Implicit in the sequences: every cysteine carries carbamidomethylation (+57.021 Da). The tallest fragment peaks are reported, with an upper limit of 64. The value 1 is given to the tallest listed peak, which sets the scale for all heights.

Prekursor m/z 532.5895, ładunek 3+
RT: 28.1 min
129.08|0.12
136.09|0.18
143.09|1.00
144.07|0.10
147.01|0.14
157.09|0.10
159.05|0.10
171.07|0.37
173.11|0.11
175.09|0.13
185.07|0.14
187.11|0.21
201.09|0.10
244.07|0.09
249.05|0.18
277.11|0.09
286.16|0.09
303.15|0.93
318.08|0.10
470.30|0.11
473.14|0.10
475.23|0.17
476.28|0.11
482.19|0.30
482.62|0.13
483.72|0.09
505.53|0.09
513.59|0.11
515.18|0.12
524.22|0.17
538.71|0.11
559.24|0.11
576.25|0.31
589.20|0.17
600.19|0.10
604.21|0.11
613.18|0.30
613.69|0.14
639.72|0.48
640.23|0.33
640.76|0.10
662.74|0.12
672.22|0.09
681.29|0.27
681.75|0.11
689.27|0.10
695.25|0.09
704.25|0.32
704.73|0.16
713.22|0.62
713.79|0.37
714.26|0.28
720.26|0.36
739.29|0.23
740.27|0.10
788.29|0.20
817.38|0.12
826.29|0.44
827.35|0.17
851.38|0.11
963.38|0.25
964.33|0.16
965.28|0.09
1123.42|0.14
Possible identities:
* GLM[+15.9949]TTIHSYTGDQR - secure
Formula: C66H106N20O24S
Calculated monoisotopic mass: 1594.7410 Da
Mass error: +3.6 ppm
Cleavages seen: 11 of 13
Precursor neutral mass: 1594.747 Da
Annotated peaks: 175.09: y1+, 303.15: y2+, 475.23: y4+, 576.25: y5+, 739.29: y6+, 826.29: y7+, 963.38: y8+, 482.19: y8++, 538.71: y9++, 589.20: y10++, 639.72: y11++, 713.22: y12++, 171.07: b2+, 318.08: b3+, 157.09: y1-H2O+, 286.16: y2-NH3+, 559.24: y5-NH3+, 704.25: y12-H2O++, 143.09: a2+, 136.09: imm(Y), 740.27: y6+ 13C, 827.35: y7+ 13C, 964.33: y8+ 13C

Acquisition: 100–120 l seawater filtered on 3 µm and 0.2 µm filters; SDS/HEPES extraction, magnetic bead (SP3) cleanup, trypsin digestion; C18 nanoLC, 100-min gradient, Orbitrap Fusion DDA with ion-trap MS/MS; label-free spectral counting. Conditions of this sample: organism: marine plankton community; material: filtered near-surface seawater particles. The proteins underwent trypsin digestion. Measured on Orbitrap Fusion. Low-resolution MS/MS; allow 0.5 m/z on fragment masses.